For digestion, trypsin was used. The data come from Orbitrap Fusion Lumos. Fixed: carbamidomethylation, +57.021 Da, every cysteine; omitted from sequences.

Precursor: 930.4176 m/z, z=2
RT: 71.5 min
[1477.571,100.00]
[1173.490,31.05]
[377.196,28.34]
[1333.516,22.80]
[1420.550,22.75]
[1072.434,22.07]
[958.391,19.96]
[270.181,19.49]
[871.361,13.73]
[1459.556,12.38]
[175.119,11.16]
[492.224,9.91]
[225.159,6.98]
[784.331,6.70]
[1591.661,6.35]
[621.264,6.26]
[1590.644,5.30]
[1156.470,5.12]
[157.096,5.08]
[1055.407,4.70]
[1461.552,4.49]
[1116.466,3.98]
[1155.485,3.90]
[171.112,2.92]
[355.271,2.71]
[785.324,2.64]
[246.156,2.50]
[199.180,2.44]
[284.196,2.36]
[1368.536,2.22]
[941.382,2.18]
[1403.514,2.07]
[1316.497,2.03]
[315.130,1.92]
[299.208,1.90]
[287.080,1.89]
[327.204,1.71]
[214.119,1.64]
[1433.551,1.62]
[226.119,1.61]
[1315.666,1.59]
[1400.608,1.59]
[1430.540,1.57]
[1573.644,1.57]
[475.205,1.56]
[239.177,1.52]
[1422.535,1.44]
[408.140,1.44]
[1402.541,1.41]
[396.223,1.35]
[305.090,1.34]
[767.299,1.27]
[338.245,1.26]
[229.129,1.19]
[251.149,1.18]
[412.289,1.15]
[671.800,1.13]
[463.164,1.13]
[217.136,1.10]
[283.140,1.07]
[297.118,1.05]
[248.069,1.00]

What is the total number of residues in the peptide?
Peptide length = 17 residues.

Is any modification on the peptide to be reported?
Modifications to report: none.

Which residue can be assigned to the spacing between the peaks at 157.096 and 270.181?
Here the gap is 113.085, a match for leucine or isoleucine (L/I) with its residue mass of 113.084.

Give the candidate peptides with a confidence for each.
VGLIGSCTNSSYEDMAR, probability 0.99

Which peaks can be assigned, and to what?
1477.571 (y13); 1173.490 (y10); 377.196 (y3); 1333.516 (y11); 1420.550 (y12); 1072.434 (y9); 958.391 (y8); 270.181 (b3); 871.361 (y7); 1459.556 (y13-H2O); 175.119 (y1); 492.224 (y4); 784.331 (y6); 1591.661 (y14 isotope); 621.264 (y5); 1590.644 (y14); 1156.470 (y10-NH3); 157.096 (b2); 1055.407 (y9-NH3); 1155.485 (y10-H2O); 171.112 (internal GL); 246.156 (y2); 284.196 (internal GLI); 1403.514 (y12-NH3); 1316.497 (y11-NH3); 287.080 (internal GSC-H2O); 408.140 (internal YED); 1402.541 (y12-H2O); 305.090 (internal GSC); 767.299 (y6-NH3); 229.129 (y2-NH3); 248.069 (internal SC)

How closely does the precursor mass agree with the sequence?
Error +0.9 ppm vs. calculated m/z 930.4168.